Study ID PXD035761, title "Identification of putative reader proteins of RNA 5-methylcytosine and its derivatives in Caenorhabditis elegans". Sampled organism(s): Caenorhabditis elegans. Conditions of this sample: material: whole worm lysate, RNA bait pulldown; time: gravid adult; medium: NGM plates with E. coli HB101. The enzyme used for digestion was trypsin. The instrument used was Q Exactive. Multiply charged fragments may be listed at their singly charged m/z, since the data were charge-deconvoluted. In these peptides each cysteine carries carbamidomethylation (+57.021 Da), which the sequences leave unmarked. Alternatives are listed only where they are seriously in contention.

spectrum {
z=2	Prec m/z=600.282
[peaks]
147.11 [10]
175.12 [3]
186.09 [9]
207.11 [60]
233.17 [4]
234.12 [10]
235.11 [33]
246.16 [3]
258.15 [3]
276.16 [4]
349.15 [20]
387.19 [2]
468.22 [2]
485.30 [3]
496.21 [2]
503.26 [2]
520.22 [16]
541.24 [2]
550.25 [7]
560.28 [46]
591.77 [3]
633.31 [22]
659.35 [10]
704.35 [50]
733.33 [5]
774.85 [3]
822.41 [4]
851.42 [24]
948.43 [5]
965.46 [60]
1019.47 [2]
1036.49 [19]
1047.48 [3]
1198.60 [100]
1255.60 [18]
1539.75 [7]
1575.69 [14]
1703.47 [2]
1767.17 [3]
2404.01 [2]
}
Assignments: y1 147.11; y2 276.16; y4 520.22; y5 633.31; y6 704.35; y7 851.42; y8 965.46; y9 1036.49; b2 235.11; b3 349.15; b4 496.21; y2-H2O 258.15; y8-NH3 948.43; y9-NH3 1019.47; a2 207.11; a4 468.22; precursor-NH3 2+ 591.77; int AN 186.09
Putative peptide: YANFAIDEEK (99%)
Calculated mass: 1198.5506 Da
Explained intensity: 58%
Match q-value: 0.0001
Source protein: Chromodomain-helicase-DNA-binding protein 1 (chd-1, O17909)
Protein's organism: Caenorhabditis elegans